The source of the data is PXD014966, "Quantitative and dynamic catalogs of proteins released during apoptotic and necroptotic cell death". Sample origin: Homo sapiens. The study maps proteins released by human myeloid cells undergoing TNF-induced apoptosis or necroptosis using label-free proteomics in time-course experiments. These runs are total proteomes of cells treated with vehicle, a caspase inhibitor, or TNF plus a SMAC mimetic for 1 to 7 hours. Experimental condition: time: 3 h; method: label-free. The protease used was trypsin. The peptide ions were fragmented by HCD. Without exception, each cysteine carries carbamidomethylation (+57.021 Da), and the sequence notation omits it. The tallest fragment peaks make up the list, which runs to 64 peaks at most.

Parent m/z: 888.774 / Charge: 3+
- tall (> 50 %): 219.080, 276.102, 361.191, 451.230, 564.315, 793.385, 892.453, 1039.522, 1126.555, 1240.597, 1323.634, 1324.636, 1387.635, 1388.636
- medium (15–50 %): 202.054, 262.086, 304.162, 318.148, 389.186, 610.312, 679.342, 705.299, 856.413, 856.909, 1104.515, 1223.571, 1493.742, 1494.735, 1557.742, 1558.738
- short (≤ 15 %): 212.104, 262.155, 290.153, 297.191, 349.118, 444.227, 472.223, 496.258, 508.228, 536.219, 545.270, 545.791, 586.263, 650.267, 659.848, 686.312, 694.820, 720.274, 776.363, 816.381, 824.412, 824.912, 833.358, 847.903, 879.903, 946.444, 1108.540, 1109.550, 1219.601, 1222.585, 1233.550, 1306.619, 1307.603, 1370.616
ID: TM(ox)HHLLLEVEVIEGTLQCPESGR (confidence 90%)
PTMs: oxidation on M2; Theoretical neutral mass: 2663.3047 Da; Matched intensity: 11%; Bonds covered: 10 of 22; Taxon: Homo sapiens
Assigned peaks:
545.270 y5+
705.299 y6+
833.358 y7+
946.444 y8+
1104.515 y10+
1233.550 y11+
496.258 b8++
545.791 b9++
610.312 b10++
659.848 b11++
1557.742 y14-NH3+
1558.738 y14-NH3+ M+1